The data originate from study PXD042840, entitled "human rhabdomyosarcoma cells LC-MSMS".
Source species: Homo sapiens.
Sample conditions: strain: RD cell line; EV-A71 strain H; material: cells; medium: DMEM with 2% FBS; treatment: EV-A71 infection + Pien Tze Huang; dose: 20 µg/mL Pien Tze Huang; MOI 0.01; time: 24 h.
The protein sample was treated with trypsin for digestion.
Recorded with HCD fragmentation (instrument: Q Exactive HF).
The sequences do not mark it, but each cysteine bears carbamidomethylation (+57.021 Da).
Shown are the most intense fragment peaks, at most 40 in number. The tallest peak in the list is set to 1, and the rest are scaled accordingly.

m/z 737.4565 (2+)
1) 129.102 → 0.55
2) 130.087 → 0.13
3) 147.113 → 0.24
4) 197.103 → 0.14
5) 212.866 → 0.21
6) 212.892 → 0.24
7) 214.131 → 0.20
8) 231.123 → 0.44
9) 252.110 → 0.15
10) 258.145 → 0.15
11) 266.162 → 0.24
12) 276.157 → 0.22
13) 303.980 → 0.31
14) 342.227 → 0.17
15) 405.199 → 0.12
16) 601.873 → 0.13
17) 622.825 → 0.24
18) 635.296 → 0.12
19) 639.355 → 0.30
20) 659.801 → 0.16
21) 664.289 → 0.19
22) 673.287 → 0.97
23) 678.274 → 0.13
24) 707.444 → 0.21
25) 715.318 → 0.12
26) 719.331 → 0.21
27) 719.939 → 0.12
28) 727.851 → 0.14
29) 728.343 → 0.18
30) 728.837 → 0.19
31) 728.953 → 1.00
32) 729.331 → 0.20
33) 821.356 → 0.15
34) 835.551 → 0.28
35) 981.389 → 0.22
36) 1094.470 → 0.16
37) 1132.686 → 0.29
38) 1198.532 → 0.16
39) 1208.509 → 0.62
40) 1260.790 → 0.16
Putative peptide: GRKPAEKPLPKPR
Chance of being right: 90%
Formula: C66H116N22O16
Source protein: Hepatoma-derived growth factor-related protein 2 (HDGFL2, Q7Z4V5)
Protein positions: 276-288
Species: Homo sapiens
Peak labels: 707.444: y6+, 835.551: y7+, 1132.686: y10+, 1260.790: y11+, 214.131: b2+, 342.227: b3+, 639.355: b6+, 601.873: b11++, 197.103: b2-NH3+, 728.953: p-NH3++
Likely also present: KHNLCGETEEEK, charge 2, m/z 737.34; its peaks: 147.113: y1+, 266.162: b2+, 276.157: y2+, 405.199: y3+, 821.356: y7+, 981.389: y8+, 1094.470: y9+, 1208.509: y10+